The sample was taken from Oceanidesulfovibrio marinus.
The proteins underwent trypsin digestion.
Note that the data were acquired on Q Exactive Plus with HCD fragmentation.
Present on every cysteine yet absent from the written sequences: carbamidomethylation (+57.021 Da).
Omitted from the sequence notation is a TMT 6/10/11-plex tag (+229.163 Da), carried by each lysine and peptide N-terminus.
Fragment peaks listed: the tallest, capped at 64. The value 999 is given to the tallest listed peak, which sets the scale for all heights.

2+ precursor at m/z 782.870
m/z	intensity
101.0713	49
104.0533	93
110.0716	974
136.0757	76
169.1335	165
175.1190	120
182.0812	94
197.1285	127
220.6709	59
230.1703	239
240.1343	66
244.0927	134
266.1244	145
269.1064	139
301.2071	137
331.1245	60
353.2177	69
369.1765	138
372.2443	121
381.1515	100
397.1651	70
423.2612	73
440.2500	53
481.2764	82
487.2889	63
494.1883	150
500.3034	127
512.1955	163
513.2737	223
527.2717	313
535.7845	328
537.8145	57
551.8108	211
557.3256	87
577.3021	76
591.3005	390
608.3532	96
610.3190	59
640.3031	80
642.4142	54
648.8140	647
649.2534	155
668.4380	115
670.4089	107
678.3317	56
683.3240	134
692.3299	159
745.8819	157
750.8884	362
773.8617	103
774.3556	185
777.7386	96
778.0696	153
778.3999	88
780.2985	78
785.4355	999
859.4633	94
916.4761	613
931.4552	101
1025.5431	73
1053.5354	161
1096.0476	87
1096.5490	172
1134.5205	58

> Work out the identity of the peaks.
182.08 y1
512.20 y4
649.25 y5
780.30 y6
301.21 b1
372.24 b2
500.30 b3
557.33 b4
670.41 b5
785.44 b6
916.48 b7
1053.54 b8
527.27 b8++
591.30 b9++
648.81 b10++
692.33 b11++
494.19 y4-H2O
640.30 b10-NH3++
683.32 b11-H2O++
642.41 a5
1025.54 a8
773.86 parent-H2O++
774.36 parent-NH3++
244.09 internal QD
266.12 internal HQ
269.11 internal MH
331.12 internal QDS
381.15 internal HQD
397.17 internal MHQ
101.07 imm. Q
104.05 imm. M
110.07 imm. H
136.08 imm. Y
230.17 whole tag

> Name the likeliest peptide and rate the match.
* AAQGLDMHQDSY | 0.99

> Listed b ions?
b1, b2, b3, b4, b5, b6, b7, b8, b9, b10 and b11.

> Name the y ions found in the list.
y1, y4, y5 and y6.